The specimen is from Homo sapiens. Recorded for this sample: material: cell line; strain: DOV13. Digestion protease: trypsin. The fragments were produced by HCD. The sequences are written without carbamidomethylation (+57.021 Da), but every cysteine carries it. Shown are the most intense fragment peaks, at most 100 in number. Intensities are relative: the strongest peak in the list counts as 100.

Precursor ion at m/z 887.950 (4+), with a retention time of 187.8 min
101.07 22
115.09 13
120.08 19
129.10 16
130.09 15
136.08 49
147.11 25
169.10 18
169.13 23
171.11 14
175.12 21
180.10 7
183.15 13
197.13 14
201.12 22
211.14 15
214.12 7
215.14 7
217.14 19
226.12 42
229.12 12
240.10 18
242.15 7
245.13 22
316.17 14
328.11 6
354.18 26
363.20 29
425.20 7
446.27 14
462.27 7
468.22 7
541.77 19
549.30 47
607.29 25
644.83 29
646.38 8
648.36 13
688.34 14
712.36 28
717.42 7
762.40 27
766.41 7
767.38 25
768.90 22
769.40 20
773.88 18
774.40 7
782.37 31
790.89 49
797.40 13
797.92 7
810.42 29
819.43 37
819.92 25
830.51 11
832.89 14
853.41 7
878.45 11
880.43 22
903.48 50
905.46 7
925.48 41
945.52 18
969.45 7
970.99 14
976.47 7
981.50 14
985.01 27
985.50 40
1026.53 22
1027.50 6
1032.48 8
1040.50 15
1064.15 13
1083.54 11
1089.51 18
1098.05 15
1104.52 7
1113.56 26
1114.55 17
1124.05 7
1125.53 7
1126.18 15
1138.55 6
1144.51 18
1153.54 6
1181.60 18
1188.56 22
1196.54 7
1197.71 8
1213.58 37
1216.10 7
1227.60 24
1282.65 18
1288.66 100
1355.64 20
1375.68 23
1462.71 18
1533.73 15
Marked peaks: {"175.12": "y1 +R", "363.20": "y3 +ST", "462.27": "y4 +V", "549.30": "y5 +S", "648.36": "y6 +V", "925.48": "y8 +YN", "1026.53": "y9 +T", "1113.56": "y10 +S", "1227.60": "y11 +N", "1355.64": "y12 +Q", "790.89": "y14++ +PQ", "214.12": "b2 +VN", "969.45": "b8", "541.77": "b9++ +L", "1213.58": "b10 +M", "607.29": "b10++", "712.36": "b12++ +PI", "768.90": "b13++ +I", "819.43": "b14++ +T", "903.48": "b16++ +PA", "985.01": "b17++ +Y", "316.17": "y6-NH3++", "782.37": "y14-NH3++", "1196.54": "b10-NH3", "810.42": "b14-H2O++", "976.47": "b17-NH3++", "354.18": "int. PQQ", "468.22": "int. PQQN", "101.07": "imm(Q)", "136.08": "imm(Y)"}
Top hit: VNPSDRYHLMPIITPAYPQQNSTYNVSVSTR (0.99)
Mods: none
Chemical formula: C156H242N44O49S
Backbone bonds with an ion: 19 of 30
Protein match: Poly(A) polymerase alpha (PAPOLA, P51003)
Taxon: Homo sapiens
Neutral mass: 3547.771 Da
Order not fixed by the main ion series: V1-N2, P3-H8, P11-I12, P15-A16, P18-Q19, Y24-N25, S29-T30